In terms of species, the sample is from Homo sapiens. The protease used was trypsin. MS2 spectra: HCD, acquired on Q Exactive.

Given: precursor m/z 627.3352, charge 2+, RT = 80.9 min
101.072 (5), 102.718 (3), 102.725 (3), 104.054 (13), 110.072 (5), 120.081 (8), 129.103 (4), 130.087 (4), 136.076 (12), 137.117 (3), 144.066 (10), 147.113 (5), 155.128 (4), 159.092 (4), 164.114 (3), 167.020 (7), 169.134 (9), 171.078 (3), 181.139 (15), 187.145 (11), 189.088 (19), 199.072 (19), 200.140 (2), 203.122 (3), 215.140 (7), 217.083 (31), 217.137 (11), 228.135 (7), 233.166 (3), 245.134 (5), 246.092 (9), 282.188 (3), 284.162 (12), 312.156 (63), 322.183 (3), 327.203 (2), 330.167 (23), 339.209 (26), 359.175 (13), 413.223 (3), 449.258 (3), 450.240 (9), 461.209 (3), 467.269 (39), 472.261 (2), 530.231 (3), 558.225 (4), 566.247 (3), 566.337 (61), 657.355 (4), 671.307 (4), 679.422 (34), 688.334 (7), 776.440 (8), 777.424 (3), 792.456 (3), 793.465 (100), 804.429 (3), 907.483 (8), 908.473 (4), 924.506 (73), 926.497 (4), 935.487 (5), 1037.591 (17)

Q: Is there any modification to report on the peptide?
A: Yes, it is modified: a heavy SILAC label on R11.

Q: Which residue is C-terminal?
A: Arginine, R.

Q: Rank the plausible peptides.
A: DTLMNLVQGTR[Label:13C(6)]
Confidence: 0.99

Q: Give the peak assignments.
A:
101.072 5 Q immonium
102.718 3 n/a
102.725 3 n/a
104.054 13 M immonium
110.072 5 n/a
120.081 8 n/a
129.103 4 n/a
130.087 4 n/a
136.076 12 n/a
137.117 3 n/a
144.066 10 n/a
147.113 5 n/a
155.128 4 n/a
159.092 4 n/a
164.114 3 y1-NH3
167.020 7 n/a
169.134 9 n/a
171.078 3 n/a
181.139 15 y1
187.145 11 internal-TL-CO
189.088 19 a2
199.072 19 b2-H2O
200.140 2 internal-NL-CO
203.122 3 n/a
215.140 7 internal-TL
217.083 31 b2
217.137 11 internal-LM-CO
228.135 7 internal-NL
233.166 3 n/a
245.134 5 internal-LM
246.092 9 internal-MN
282.188 3 y2
284.162 12 n/a
312.156 63 b3-H2O
322.183 3 y3-NH3
327.203 2 internal-NLV
330.167 23 b3
339.209 26 y3
359.175 13 internal-LMN
413.223 3 n/a
449.258 3 y4-H2O
450.240 9 y4-NH3
461.209 3 b4
467.269 39 y4
472.261 2 internal-LMNL
530.231 3 n/a
558.225 4 b5-NH3
566.247 3 n/a
566.337 61 y5
657.355 4 n/a
671.307 4 b6-NH3
679.422 34 y6
688.334 7 b6
776.440 8 y7-NH3
777.424 3 n/a
792.456 3 n/a
793.465 100 y7
804.429 3 n/a
907.483 8 y8-NH3
908.473 4 n/a
924.506 73 y8
926.497 4 n/a
935.487 5 n/a
1037.591 17 y9